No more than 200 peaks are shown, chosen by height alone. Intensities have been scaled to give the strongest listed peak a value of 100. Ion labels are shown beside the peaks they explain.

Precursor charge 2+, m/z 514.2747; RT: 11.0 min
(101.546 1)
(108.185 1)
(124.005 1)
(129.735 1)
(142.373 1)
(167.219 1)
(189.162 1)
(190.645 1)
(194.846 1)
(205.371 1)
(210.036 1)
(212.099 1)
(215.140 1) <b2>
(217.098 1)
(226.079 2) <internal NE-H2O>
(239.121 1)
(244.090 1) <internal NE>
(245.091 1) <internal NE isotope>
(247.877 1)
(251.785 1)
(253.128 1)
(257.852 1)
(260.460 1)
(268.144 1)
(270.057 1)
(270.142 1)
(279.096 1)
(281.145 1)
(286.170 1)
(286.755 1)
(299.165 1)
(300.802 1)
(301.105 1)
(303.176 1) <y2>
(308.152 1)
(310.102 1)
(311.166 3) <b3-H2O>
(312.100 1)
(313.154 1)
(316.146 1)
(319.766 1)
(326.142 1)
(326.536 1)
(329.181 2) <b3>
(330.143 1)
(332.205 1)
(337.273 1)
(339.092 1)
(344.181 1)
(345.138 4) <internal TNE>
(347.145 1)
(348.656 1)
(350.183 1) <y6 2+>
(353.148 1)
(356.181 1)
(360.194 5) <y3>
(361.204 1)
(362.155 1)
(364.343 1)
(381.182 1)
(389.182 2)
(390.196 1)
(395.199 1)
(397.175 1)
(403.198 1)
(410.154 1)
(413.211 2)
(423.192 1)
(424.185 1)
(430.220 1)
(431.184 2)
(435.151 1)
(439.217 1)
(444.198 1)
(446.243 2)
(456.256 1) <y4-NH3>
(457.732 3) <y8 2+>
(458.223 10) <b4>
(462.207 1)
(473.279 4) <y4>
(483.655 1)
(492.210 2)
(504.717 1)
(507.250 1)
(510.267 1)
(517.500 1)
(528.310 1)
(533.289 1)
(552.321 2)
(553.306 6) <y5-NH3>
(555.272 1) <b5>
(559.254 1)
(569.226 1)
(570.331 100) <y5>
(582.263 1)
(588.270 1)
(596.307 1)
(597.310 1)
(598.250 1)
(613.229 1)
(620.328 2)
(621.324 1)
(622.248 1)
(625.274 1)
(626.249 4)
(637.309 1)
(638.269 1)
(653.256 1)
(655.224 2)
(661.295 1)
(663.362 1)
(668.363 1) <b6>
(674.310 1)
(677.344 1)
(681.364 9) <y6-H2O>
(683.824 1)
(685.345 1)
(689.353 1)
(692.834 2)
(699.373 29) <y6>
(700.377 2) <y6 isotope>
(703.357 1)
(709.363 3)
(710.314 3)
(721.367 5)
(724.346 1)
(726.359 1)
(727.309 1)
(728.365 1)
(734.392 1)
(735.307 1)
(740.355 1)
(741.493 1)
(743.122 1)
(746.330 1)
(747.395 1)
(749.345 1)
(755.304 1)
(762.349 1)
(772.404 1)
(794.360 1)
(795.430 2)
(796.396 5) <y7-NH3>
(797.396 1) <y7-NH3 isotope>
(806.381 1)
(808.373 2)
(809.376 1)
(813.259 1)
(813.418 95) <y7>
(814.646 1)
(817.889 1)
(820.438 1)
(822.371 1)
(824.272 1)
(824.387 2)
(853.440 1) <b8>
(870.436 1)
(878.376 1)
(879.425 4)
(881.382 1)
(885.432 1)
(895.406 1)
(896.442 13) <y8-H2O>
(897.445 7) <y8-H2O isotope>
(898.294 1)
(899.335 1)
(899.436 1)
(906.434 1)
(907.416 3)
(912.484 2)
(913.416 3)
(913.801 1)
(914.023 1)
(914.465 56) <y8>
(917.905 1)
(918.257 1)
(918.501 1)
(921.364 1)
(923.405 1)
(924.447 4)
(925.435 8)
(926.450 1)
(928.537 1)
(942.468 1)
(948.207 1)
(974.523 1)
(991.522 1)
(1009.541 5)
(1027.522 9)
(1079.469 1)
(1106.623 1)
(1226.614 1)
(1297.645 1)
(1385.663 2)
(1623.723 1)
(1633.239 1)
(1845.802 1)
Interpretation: ITNEPLGQR
Match confidence: 99%
Calculated monoisotopic mass: 1026.5458 Da; Matched intensity: 69%; Bond coverage: 8 of 8
Likely also present: GTSAHDGPVTSSLEGK/3 at m/z 514.91, with y5 533.289, b6 569.226, b7 626.249, y7 721.367, y8 820.438, b9 822.371

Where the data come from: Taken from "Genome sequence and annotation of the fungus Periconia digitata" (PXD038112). Sample: Periconia digitata. Sample details: strain: Y3 (CNCM I-4278); material: mycelium. Proteins were proteolysed with trypsin. Data acquired on timsTOF Pro.